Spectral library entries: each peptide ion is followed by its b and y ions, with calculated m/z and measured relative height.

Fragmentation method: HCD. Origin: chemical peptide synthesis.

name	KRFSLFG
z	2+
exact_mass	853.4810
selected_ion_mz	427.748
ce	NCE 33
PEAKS
223.108: 71 = y2, 260.156: 3 = b4++, 285.203: 6 = b2, 316.698: 12 = b5++,
390.232: 7 = b6++, 432.272: 12 = b3, 519.304: 28 = b4, 632.388: 100 = b5,
726.393: 7 = y6, 779.456: 4 = b6
//

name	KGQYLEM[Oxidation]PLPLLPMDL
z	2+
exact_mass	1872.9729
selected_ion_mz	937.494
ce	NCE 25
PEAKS
247.129: 1 = y2, 378.169: 2 = y3, 475.222: 100 = y4, 538.776: 3 = b9++,
587.302: 4 = b10++, 588.306: 11 = y5, 590.330: 1 = b5, 643.844: 7 = b11++,
700.386: 8 = b12++, 719.372: 2 = b6, 748.913: 5 = b13++, 798.443: 13 = y7,
814.433: 1 = b14++, 866.408: 5 = b7, 871.946: 3 = b15++, 1008.580: 2 = y9,
1076.544: 16 = b9, 1286.681: 7 = b11, 1399.765: 32 = b12
//

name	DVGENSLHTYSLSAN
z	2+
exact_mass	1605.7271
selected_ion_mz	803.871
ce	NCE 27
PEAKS
133.061: 100 = y1, 204.098: 57 = y2, 215.103: 39 = b2, 272.124: 17 = b3,
291.130: 43 = y3, 401.167: 12 = b4, 404.214: 9 = y4, 491.246: 8 = y5,
515.210: 4 = b5, 558.751: 4 = b10++, 602.267: 17 = b11++, 658.810: 5 = b12++,
702.326: 13 = b13++, 715.326: 6 = b7, 737.844: 4 = b14++, 755.357: 2 = y7,
852.385: 14 = b8, 892.416: 6 = y8, 953.432: 17 = b9, 1005.500: 3 = y9,
1092.532: 5 = y10, 1116.496: 28 = b10, 1203.528: 31 = b11, 1206.575: 8 = y11,
1316.612: 18 = b12, 1392.639: 5 = y13, 1403.644: 12 = b13, 1474.681: 4 = b14
//

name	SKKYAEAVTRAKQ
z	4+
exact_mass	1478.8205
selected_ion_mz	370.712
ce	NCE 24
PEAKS
147.076: 42 = y1, 216.134: 16 = b2, 254.150: 8 = b4++, 258.492: 1 = y7+++,
275.171: 3 = y2, 289.668: 17 = b5++, 302.182: 14 = y5++, 325.186: 4 = y9+++,
344.229: 6 = b3, 346.208: 4 = y3, 351.716: 31 = y6++, 354.190: 13 = b6++,
378.880: 12 = b10+++, 379.540: 6 = y10+++, 387.235: 100 = y7++, 389.708: 18 = b7++,
402.559: 9 = b11+++, 422.238: 53 = y11+++, 439.243: 13 = b8++, 445.258: 47 = b12+++,
451.756: 48 = y8++, 464.937: 38 = y12+++, 487.275: 31 = y9++, 502.310: 4 = y4,
507.293: 5 = b4, 568.807: 22 = y10++, 578.330: 6 = b5, 603.357: 27 = y5,
632.854: 9 = y11++, 702.426: 10 = y6, 707.372: 4 = b6, 773.463: 8 = y7,
778.409: 6 = b7
//

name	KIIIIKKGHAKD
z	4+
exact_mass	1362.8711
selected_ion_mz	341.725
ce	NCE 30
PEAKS
134.045: 19 = y1, 235.622: 10 = y4++, 242.186: 26 = b2, 262.140: 42 = y2,
264.132: 6 = y5++, 299.515: 13 = y8+++, 328.180: 23 = y6++, 333.177: 39 = y3,
337.210: 10 = y9+++, 355.270: 55 = b3, 374.905: 13 = y10+++, 392.227: 100 = y7++,
412.599: 10 = y11+++, 448.769: 100 = y8++, 468.354: 19 = b4, 470.236: 19 = y4,
505.311: 100 = y9++, 527.257: 55 = y5, 561.853: 48 = y10++, 655.352: 97 = y6,
783.447: 61 = y7, 896.531: 19 = y8
//

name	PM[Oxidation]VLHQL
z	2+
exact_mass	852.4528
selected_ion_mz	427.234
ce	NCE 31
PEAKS
132.102: 31 = y1, 245.095: 100 = b2, 260.160: 32 = y2, 297.657: 44 = b5++,
344.164: 88 = b3, 361.686: 55 = b6++, 397.219: 74 = y3, 457.248: 71 = b4,
510.303: 20 = y4, 594.307: 72 = b5, 609.372: 33 = y5, 756.407: 32 = y6
//

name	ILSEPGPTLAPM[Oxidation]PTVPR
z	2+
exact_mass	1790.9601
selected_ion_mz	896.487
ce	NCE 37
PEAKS
175.119: 4 = y1, 227.175: 45 = b2, 272.172: 32 = y2, 314.207: 18 = b3,
371.240: 7 = y3, 442.737: 3 = y8++, 443.250: 3 = b4, 472.288: 1 = y4,
569.341: 32 = y5, 598.329: 5 = y11++, 626.840: 1 = y12++, 675.366: 14 = y13++,
716.376: 4 = y6, 795.425: 1 = b8, 813.429: 100 = y7, 884.466: 47 = y8,
997.550: 18 = y9, 1098.598: 8 = y10, 1195.650: 8 = y11, 1252.672: 12 = y12,
1349.725: 19 = y13, 1565.799: 1 = y15
//

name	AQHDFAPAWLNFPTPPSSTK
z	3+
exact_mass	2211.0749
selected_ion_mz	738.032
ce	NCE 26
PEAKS
147.113: 2 = y1, 200.103: 1 = b2, 248.160: 2 = y2, 308.669: 5 = y6++,
337.162: 2 = b3, 384.177: 3 = b7++, 407.719: 18 = y8++, 419.696: 3 = b8++,
422.225: 1 = y4, 452.189: 2 = b4, 481.253: 9 = y9++, 512.735: 28 = b9++,
519.277: 5 = y5, 569.277: 19 = b10++, 599.257: 5 = b5, 616.330: 50 = y6,
626.299: 13 = b11++, 670.294: 25 = b6, 699.833: 23 = b12++, 717.378: 10 = y7,
767.347: 2 = b7, 771.901: 1 = y14++, 814.430: 100 = y8, 838.384: 25 = b8,
961.499: 15 = y9, 1024.464: 25 = b9, 1075.542: 23 = y10, 1137.548: 7 = b10,
1188.626: 3 = y11, 1251.591: 8 = b11, 1398.659: 6 = b12
//

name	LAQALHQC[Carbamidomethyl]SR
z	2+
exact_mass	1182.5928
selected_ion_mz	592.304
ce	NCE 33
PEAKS
175.119: 5 = y1, 185.128: 17 = b2, 262.151: 5 = y2, 313.187: 32 = b3,
344.153: 18 = y5++, 384.224: 28 = b4, 400.695: 9 = y6++, 422.182: 16 = y3,
436.214: 16 = y7++, 497.308: 5 = b5, 500.243: 30 = y8++, 535.762: 56 = y9++,
550.240: 44 = y4, 634.367: 8 = b6, 687.299: 100 = y5, 762.426: 4 = b7,
800.383: 51 = y6, 871.420: 61 = y7, 922.456: 1 = b8, 999.479: 24 = y8,
1070.516: 5 = y9
//

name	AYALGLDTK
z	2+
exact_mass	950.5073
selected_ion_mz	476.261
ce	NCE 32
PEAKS
147.113: 7 = y1, 235.108: 71 = b2, 248.160: 40 = y2, 306.145: 28 = b3,
363.187: 21 = y3, 476.271: 12 = y4, 533.293: 57 = y5, 646.377: 48 = y6,
717.414: 100 = y7, 880.477: 5 = y8
//

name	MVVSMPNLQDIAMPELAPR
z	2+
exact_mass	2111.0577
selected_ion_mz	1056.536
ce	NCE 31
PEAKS
175.119: 3 = y1, 231.116: 42 = b2, 272.172: 16 = y2, 330.185: 13 = b3,
343.209: 12 = y3, 417.217: 17 = b4, 456.293: 12 = y4, 548.257: 3 = b5,
585.336: 2 = y5, 682.388: 64 = y6, 734.385: 1 = y13++, 782.911: 15 = y14++,
813.429: 23 = y7, 848.431: 3 = y15++, 884.466: 39 = y8, 997.550: 27 = y9,
1112.577: 29 = y10, 1240.635: 25 = y11, 1353.719: 11 = y12, 1467.762: 8 = y13,
1564.815: 100 = y14, 1695.856: 5 = y15, 1782.888: 9 = y16, 1881.956: 2 = y17
//